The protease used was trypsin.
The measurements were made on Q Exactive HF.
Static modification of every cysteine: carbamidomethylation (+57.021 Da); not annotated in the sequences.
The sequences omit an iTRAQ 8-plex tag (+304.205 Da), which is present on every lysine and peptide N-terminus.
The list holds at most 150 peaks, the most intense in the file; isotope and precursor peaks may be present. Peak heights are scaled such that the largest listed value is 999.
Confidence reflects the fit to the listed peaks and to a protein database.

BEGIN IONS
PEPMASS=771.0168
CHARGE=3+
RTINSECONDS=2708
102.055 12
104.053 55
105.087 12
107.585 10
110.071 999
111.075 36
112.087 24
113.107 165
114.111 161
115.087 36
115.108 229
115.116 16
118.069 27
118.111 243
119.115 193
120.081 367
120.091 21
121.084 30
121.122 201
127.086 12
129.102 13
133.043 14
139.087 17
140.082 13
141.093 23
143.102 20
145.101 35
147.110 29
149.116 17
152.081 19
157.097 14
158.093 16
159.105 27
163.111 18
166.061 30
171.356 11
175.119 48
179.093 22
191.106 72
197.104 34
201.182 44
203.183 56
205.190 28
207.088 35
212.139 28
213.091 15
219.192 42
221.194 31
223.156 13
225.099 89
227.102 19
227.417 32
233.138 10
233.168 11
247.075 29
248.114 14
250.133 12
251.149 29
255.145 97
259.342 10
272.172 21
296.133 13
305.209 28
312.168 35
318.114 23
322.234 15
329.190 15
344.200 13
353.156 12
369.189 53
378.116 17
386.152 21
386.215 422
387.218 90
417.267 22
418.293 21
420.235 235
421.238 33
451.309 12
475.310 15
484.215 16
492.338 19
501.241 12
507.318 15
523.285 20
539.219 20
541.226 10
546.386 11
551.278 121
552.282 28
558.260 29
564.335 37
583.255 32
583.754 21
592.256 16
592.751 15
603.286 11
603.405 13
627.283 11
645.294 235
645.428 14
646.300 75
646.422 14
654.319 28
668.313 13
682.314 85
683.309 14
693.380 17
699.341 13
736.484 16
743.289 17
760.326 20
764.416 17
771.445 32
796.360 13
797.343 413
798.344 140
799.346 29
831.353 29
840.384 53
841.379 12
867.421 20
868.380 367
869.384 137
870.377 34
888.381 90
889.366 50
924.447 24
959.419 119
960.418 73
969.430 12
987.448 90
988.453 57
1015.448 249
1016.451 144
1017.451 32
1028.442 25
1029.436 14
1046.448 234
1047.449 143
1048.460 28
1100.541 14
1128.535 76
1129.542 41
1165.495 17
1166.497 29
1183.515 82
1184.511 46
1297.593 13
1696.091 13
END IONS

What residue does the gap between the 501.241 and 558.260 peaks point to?
The match is glycine (G): gap 57.019, residue mass 57.021.

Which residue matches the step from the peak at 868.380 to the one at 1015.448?
Between the peaks lies a gap of 147.068, matching phenylalanine (F), for which the residue mass is 147.068.

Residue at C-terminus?
Arginine, i.e. R.

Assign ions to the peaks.
m/z 175.119: y1
m/z 272.172: y2
m/z 329.190: y3
m/z 386.215: y4
m/z 501.241: y5
m/z 558.260: y6
m/z 645.294: y7
m/z 760.326: y8
m/z 831.353: y9
m/z 888.381: y10
m/z 959.419: y11
m/z 1046.448: y12
m/z 1183.515: y13
m/z 592.256: y13^2
m/z 420.235: b1
m/z 551.278: b2
m/z 682.314: b3
m/z 797.343: b4
m/z 868.380: b5
m/z 1015.448: b6
m/z 1128.535: b7
m/z 158.093: y1-NH3
m/z 255.145: y2-NH3
m/z 312.168: y3-NH3
m/z 369.189: y4-NH3
m/z 484.215: y5-NH3
m/z 541.226: y6-NH3
m/z 627.283: y7-H2O
m/z 743.289: y8-NH3
m/z 1028.442: y12-H2O
m/z 1165.495: y13-H2O
m/z 1166.497: y13-NH3
m/z 583.255: y13-H2O^2
m/z 523.285: a2
m/z 654.319: a3
m/z 840.384: a5
m/z 1100.541: a7
m/z 197.104: int. HS-CO
m/z 207.088: int. HS-H2O
m/z 223.156: int. IH-CO
m/z 225.099: int. HS
m/z 247.075: int. MD
m/z 251.149: int. IH
m/z 296.133: int. HSA
m/z 318.114: int. MDA
m/z 353.156: int. HSAG
m/z 378.116: int. MMD
m/z 104.053: immonium M
m/z 110.071: immonium H
m/z 112.087: immonium R-NH3
m/z 113.107: tag reporter
m/z 114.111: tag reporter
m/z 115.108: tag reporter
m/z 115.116: tag reporter
m/z 118.111: tag reporter
m/z 119.115: tag reporter
m/z 121.122: tag reporter
m/z 111.075: immonium H 13C
m/z 387.218: y4 13C
m/z 421.238: b1 13C
m/z 552.282: b2 13C
m/z 583.754: y13-H2O^2 13C
m/z 646.300: y7 13C
m/z 798.344: b4 13C
m/z 799.346: b4 13C2
m/z 869.384: b5 13C
m/z 960.418: y11 13C
m/z 1016.451: b6 13C
m/z 1017.451: b6 13C2
m/z 1029.436: y12-H2O 13C
m/z 1047.449: y12 13C
m/z 1048.460: y12 13C2
m/z 1129.542: b7 13C
m/z 1184.511: y13 13C

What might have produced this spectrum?
  DMMDAFIHSAGADSGDGGPR (very strong)

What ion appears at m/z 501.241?
m/z 501.241 is y5: the last 5 residues (DGGPR), charge 1+.

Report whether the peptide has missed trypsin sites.
Missed sites: 0.